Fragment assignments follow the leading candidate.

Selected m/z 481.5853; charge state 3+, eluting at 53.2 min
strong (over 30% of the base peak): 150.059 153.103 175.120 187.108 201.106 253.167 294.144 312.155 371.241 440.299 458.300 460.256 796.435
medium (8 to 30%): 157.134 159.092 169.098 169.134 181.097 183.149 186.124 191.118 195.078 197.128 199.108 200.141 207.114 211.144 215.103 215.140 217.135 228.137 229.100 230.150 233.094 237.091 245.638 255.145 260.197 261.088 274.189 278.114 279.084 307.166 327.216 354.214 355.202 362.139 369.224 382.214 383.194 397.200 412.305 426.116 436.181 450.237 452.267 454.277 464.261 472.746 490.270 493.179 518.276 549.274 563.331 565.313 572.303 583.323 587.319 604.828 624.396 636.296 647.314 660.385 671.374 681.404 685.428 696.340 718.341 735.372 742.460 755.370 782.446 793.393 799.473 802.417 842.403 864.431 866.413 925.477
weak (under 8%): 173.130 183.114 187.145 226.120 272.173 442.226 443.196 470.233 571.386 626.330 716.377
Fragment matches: 175.120 (y1+), 186.124 (y3++), 274.189 (y2+), 327.216 (b2+), 354.214 (y3-NH3+), 355.202 (int LPSG), 371.241 (y3+), 412.305 (a3+), 440.299 (b3+), 454.277 (y4-CH4SO+), 460.256 (precursor-CH4SO+++), 518.276 (y4+), 583.323 (y5-CH4SO+), 647.314 (y5+), 681.404 (b6+), 755.370 (y7-CH4SO+), 796.435 (b7+), 842.403 (y8-CH4SO+), 925.477 (b8+)
Possible peptides: {"[Carbamidomethyl]-IRLPSGDEM[Oxidation]PVR": "low"}
Neutral mass: 1441.734 Da

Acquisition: Source species: Bombyx mori. The sample: material: whole animal; time: pupa, day 3 post-pupation; stage: pupa. The proteins were cleaved with trypsin. Recorded with HCD fragmentation (instrument: Orbitrap Exploris 480).